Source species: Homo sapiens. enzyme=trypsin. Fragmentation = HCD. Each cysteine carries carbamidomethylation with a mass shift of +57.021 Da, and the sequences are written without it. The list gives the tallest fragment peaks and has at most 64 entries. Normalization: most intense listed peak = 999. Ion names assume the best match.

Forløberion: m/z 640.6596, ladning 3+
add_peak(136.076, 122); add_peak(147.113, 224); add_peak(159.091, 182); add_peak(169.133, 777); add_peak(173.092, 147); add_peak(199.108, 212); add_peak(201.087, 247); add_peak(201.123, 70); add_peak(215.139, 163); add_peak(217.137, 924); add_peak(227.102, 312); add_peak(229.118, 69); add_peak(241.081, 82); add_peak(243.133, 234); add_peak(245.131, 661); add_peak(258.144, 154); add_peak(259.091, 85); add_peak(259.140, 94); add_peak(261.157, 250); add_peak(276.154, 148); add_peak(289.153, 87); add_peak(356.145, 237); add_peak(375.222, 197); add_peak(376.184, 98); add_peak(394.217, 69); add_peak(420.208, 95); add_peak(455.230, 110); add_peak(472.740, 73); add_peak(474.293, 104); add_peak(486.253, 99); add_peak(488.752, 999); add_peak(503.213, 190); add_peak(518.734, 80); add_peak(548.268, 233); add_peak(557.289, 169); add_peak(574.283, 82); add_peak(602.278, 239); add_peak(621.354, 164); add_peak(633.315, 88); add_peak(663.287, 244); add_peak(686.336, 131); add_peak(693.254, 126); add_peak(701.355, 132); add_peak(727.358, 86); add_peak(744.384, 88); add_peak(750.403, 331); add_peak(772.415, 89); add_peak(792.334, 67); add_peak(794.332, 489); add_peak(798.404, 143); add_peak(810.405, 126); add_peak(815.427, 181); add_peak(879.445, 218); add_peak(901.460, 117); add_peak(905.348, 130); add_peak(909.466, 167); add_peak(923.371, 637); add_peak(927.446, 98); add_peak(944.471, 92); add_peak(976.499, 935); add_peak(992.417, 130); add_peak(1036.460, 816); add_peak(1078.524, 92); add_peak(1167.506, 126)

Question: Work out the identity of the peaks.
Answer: 147.11 [y1] | 276.15 [y2] | 375.22 [y3] | 474.29 [y4] | 621.35 [y5] | 750.40 [y6] | 879.45 [y7] | 976.50 [y8] | 488.75 [y8^2] | 259.14 [b2] | 744.38 [b6] | 815.43 [b7] | 944.47 [b8] | 472.74 [b8^2] | 258.14 [y2-H2O] | 727.36 [b6-NH3] | 798.40 [b7-NH3] | 927.45 [b8-NH3] | 356.15 [internal-EPE] | 376.18 [internal-EFV] | 486.25 [internal-KVEE] | 503.21 [internal-PEEF] | 602.28 [internal-PEEFV]

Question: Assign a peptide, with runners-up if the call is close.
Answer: [Carbamyl]-SKKVEEAEPEEFVVEK (99%)